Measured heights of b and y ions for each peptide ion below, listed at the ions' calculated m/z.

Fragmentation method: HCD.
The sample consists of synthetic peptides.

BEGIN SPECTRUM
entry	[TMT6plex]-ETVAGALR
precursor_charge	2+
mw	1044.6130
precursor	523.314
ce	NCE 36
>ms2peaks
	175.1190 (I=100.0) <y1>
	288.2030 (I=4.0) <y2>
	359.2128 (I=30.0) <b1>
	416.2616 (I=8.0) <y4>
	460.2605 (I=21.0) <b2>
	487.2987 (I=15.0) <y5>
	559.3289 (I=29.0) <b3>
	586.3671 (I=14.0) <y6>
	630.3660 (I=23.0) <b4>
	687.3875 (I=100.0) <b5>
	758.4246 (I=98.0) <b6>
	871.5087 (I=22.0) <b7>
END SPECTRUM

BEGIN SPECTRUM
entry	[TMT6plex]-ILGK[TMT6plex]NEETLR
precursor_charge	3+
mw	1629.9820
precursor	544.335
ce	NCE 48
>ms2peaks
	175.1190 (I=100.0) <y1>
	288.2030 (I=13.0) <y2>
	343.2543 (I=55.0) <b1>
	389.2507 (I=23.0) <y3>
	435.8125 (I=14.0) <b4++>
	456.3383 (I=18.0) <b2>
	492.8340 (I=16.0) <b5++>
	513.3598 (I=10.0) <b3>
	518.2933 (I=16.0) <y4>
	557.3552 (I=15.0) <b6++>
	588.3327 (I=3.0) <y8++>
	621.8765 (I=6.0) <b7++>
	644.8748 (I=3.0) <y9++>
	647.3359 (I=5.0) <y5>
	761.3788 (I=6.0) <y6>
END SPECTRUM

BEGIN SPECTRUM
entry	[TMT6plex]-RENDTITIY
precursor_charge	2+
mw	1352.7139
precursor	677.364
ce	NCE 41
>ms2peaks
	182.0812 (I=8.0) <y1>
	295.1652 (I=3.0) <y2>
	372.6955 (I=100.0) <b4++>
	386.2713 (I=5.0) <b1>
	423.2194 (I=38.0) <b5++>
	479.7614 (I=14.0) <b6++>
	515.3139 (I=3.0) <b2>
	530.2852 (I=6.0) <b7++>
	629.3568 (I=5.0) <b3>
	744.3838 (I=51.0) <b4>
	845.4315 (I=22.0) <b5>
	958.5155 (I=6.0) <b6>
	1059.5632 (I=6.0) <b7>
END SPECTRUM

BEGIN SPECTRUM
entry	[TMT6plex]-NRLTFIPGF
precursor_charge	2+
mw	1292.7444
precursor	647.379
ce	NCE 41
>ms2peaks
	166.0863 (I=13.0) <y1>
	223.1077 (I=20.0) <y2>
	320.1605 (I=90.0) <y3>
	344.2131 (I=9.0) <b1>
	357.7266 (I=34.0) <b4++>
	431.2608 (I=61.0) <b5++>
	433.2445 (I=3.0) <y4>
	487.8029 (I=17.0) <b6++>
	500.3142 (I=20.0) <b2>
	536.3292 (I=4.0) <b7++>
	564.8400 (I=4.0) <b8++>
	613.3983 (I=5.0) <b3>
	714.4460 (I=35.0) <b4>
	861.5144 (I=100.0) <b5>
	974.5984 (I=19.0) <b6>
END SPECTRUM

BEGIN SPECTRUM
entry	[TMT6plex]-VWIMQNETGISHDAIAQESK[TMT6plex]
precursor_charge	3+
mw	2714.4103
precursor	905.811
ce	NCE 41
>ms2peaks
	329.2386 (I=85.0) <b1>
	376.2757 (I=40.0) <y1>
	463.3078 (I=62.0) <y2>
	515.3179 (I=86.0) <b2>
	592.3503 (I=37.0) <y3>
	628.4020 (I=100.0) <b3>
	720.4089 (I=31.0) <y4>
	759.4425 (I=58.0) <b4>
	791.4460 (I=65.0) <y5>
	870.9325 (I=13.0) <b13++>
	887.5010 (I=37.0) <b5>
	904.5301 (I=19.0) <y6>
	975.5672 (I=24.0) <y7>
	1001.5440 (I=16.0) <b6>
	1090.5941 (I=13.0) <y8>
	1130.5865 (I=13.0) <b7>
	1227.6531 (I=4.0) <y9>
	1231.6343 (I=4.0) <b8>
	1288.6558 (I=14.0) <b9>
	1401.7397 (I=3.0) <b10>
END SPECTRUM

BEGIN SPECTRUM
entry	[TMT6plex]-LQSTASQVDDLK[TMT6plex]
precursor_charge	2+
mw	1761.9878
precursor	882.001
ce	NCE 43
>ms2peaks
	343.2543 (I=81.0) <b1>
	376.2757 (I=63.0) <y1>
	471.3128 (I=59.0) <b2>
	489.3598 (I=100.0) <y2>
	558.3448 (I=36.0) <b3>
	604.3867 (I=32.0) <y3>
	659.3926 (I=34.0) <b4>
	719.4137 (I=16.0) <y4>
	730.4297 (I=29.0) <b5>
	817.4617 (I=21.0) <b6>
	818.4821 (I=15.0) <y5>
	945.5203 (I=20.0) <b7>
	946.5406 (I=10.0) <y6>
	1033.5728 (I=8.0) <y7>
	1044.5887 (I=8.0) <b8>
	1104.6099 (I=7.0) <y8>
	1159.6156 (I=8.0) <b9>
	1274.6426 (I=18.0) <b10>
END SPECTRUM

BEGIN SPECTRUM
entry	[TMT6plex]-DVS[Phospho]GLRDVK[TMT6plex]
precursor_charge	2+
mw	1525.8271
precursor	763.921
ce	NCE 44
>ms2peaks
	345.1971 (I=100.0) <b1>
	376.2757 (I=68.0) <y1>
	444.2656 (I=19.0) <b2>
	458.7925 (I=7.0) <y6++>
	475.3441 (I=56.0) <y2>
	590.3711 (I=23.0) <y3>
	916.5778 (I=4.0) <y6>
END SPECTRUM

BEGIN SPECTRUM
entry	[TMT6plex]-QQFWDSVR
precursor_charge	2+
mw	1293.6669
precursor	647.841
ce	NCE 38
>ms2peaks
	175.1190 (I=58.9) <y1>
	274.1874 (I=6.3) <y2>
	358.2288 (I=32.6) <b1>
	361.2194 (I=100.0) <y3>
	476.2463 (I=6.3) <y4>
	486.2874 (I=31.6) <b2>
	633.3558 (I=33.7) <b3>
	662.3256 (I=5.3) <y5>
	809.3940 (I=7.4) <y6>
	819.4351 (I=6.3) <b4>
	934.4620 (I=30.5) <b5>
	937.4526 (I=8.4) <y7>
	1021.4941 (I=10.5) <b6>
END SPECTRUM

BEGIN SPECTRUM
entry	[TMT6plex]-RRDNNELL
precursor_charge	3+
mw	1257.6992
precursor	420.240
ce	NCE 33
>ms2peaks
	132.1019 (I=21.5) <y1>
	245.1860 (I=3.2) <y2>
	271.6898 (I=2.2) <b2++>
	329.2033 (I=3.2) <b3++>
	386.2248 (I=4.3) <b4++>
	443.2462 (I=20.4) <b5++>
	507.7675 (I=100.0) <b6++>
	564.3096 (I=16.1) <b7++>
	657.3994 (I=3.2) <b3>
END SPECTRUM

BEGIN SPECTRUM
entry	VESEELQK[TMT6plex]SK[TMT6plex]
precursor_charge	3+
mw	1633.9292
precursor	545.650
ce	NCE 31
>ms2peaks
	229.1183 (I=21.0) <b2>
	316.1503 (I=3.0) <b3>
	376.2757 (I=6.0) <y1>
	410.7865 (I=18.0) <y3++>
	445.1929 (I=2.0) <b4>
	463.3078 (I=14.0) <y2>
	474.8158 (I=29.0) <y4++>
	531.3578 (I=23.0) <y5++>
	574.2355 (I=1.0) <b5>
	595.8791 (I=22.0) <y6++>
	660.4004 (I=14.0) <y7++>
	703.9164 (I=100.0) <y8++>
	768.4377 (I=17.0) <y9++>
END SPECTRUM

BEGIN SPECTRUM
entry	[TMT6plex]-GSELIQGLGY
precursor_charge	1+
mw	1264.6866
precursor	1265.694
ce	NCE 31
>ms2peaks
	239.1026 (I=2.0) <y2>
	287.1917 (I=3.0) <b1>
	374.2237 (I=5.0) <b2>
	503.2663 (I=52.0) <b3>
	537.2667 (I=2.0) <y5>
	616.3503 (I=100.0) <b4>
	729.4344 (I=84.0) <b5>
	857.4930 (I=65.0) <b6>
	914.5145 (I=61.0) <b7>
	1027.5985 (I=40.0) <b8>
	1084.6200 (I=18.0) <b9>
END SPECTRUM

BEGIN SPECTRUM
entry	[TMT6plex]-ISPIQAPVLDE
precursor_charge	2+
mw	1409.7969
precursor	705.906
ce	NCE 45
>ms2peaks
	148.0604 (I=16.0) <y1>
	263.0874 (I=28.0) <y2>
	343.2543 (I=51.0) <b1>
	376.1714 (I=4.0) <y3>
	430.2863 (I=100.0) <b2>
	527.3391 (I=12.0) <b3>
	572.2926 (I=2.0) <y5>
	640.4232 (I=73.0) <b4>
	768.4817 (I=58.0) <b5>
	839.5188 (I=28.0) <b6>
	936.5716 (I=2.0) <b7>
END SPECTRUM